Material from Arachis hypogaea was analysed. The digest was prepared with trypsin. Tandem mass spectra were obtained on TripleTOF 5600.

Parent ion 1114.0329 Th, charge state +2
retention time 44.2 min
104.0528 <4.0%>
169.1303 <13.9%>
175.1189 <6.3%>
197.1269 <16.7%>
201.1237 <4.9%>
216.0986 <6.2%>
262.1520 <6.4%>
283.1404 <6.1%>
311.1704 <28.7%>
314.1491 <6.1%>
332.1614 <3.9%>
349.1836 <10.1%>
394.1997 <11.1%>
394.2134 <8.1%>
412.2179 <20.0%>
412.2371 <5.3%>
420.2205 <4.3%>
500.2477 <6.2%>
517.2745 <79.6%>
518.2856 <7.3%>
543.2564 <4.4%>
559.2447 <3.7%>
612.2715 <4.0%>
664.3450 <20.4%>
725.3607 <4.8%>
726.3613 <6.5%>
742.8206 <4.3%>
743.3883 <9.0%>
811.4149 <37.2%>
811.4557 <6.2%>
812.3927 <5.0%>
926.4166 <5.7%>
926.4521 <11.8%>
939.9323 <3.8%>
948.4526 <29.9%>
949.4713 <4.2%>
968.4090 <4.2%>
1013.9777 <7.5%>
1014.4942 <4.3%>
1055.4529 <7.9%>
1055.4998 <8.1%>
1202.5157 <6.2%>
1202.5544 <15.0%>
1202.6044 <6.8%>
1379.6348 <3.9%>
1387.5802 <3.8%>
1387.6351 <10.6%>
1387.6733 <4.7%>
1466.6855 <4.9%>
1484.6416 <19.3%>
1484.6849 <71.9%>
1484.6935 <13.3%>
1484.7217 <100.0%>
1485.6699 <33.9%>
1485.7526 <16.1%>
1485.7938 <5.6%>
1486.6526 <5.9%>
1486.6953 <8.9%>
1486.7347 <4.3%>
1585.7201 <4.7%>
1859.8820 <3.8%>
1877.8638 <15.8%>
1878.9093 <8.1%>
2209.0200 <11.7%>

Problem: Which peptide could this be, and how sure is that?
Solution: ISMPVNTPGQFEDFFPASSR
Est. probability: 99%

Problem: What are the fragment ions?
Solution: 175.1189 [y1] | 262.1520 [y2] | 349.1836 [y3] | 420.2205 [y4] | 517.2745 [y5] | 664.3450 [y6] | 811.4149 [y7] | 926.4521 [y8] | 1055.4998 [y9] | 1202.5544 [y10] | 1387.6351 [y12] | 1484.6849 [y13] | 1585.7201 [y14] | 948.4526 [y17++] | 1013.9777 [y18++] | 201.1237 [b2] | 332.1614 [b3] | 743.3883 [b7] | 1878.9093 [b17] | 500.2477 [y5-NH3] | 1466.6855 [y13-H2O] | 1877.8638 [y17-H2O] | 939.9323 [y17-NH3++] | 314.1491 [b3-H2O] | 725.3607 [b7-H2O] | 726.3613 [b7-NH3] | 216.0986 [int NT] | 283.1404 [int PGQ] | 311.1704 [int PVN] | 412.2179 [int PVNT] | 104.0528 [immonium M]

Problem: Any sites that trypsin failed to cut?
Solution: None.